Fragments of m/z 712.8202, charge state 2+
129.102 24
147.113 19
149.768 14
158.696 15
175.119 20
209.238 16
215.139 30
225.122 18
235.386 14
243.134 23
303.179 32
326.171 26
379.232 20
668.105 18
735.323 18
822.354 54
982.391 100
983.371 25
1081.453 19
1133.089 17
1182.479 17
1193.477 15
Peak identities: y1 175.119 | a2 215.139 | b2-H2O 225.122 | b2 243.134 | y2 303.179 | b3-H2O 326.171 | y6 735.323 | y7 822.354 | y8 982.391 | y9 1081.453
Peptide candidates:
  ELTVC[Carbamidomethyl]SSSEEQR	0.99
Elemental formula: C55H93N17O25S | Calculated monoisotopic mass: 1423.6249 Da | Precursor error: +0.6 ppm | Explained intensity: 61% | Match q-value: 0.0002 | Protein match: Rho guanine nucleotide exchange factor 28 (ARHGEF28, Q8N1W1) | Residues: 574-585 | Protein's organism: Homo sapiens | Neutral mass: 1423.626 Da | Order not shown by the fragments: E1-L2, S7-E10

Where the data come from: The sample derives from Homo sapiens. Recorded for this sample: run type: fraction series; material: kidney cortex biopsy, pooled; fraction: gel slice 05. Digest: trypsin. Spectra were acquired on Q Exactive HF.